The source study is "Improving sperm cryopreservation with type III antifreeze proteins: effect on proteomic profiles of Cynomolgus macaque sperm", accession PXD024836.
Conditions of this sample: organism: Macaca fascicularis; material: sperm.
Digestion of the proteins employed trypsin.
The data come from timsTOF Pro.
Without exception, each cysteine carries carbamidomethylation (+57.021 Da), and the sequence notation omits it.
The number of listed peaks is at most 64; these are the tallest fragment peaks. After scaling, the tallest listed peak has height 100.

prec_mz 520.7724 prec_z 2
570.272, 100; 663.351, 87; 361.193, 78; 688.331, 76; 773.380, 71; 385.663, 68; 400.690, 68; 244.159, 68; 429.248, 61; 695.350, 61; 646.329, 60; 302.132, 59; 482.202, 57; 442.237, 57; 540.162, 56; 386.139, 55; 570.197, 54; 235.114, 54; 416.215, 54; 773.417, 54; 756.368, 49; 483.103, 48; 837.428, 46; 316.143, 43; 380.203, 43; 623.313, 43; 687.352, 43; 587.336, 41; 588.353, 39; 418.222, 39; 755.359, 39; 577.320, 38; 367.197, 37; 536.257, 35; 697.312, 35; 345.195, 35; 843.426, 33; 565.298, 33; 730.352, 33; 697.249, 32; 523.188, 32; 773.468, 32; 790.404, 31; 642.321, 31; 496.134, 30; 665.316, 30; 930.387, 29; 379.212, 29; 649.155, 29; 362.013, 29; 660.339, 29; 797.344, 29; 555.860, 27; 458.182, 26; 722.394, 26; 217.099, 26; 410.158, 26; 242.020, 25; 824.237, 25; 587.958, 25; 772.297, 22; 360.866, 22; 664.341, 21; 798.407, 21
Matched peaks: {"y4": 418.222, "y5": 565.298, "y7": 790.404, "b3": 379.212, "b6": 722.394, "b7": 837.428, "y3-NH3": 302.132, "y7-NH3": 773.380, "b3-H2O": 361.193}
Potential peptides:
1. HLQPFVN[Deamidated]GK (fair, 75%)
2. another sequence or form (speculative, 25%)
Measured neutral mass: 1039.530 Da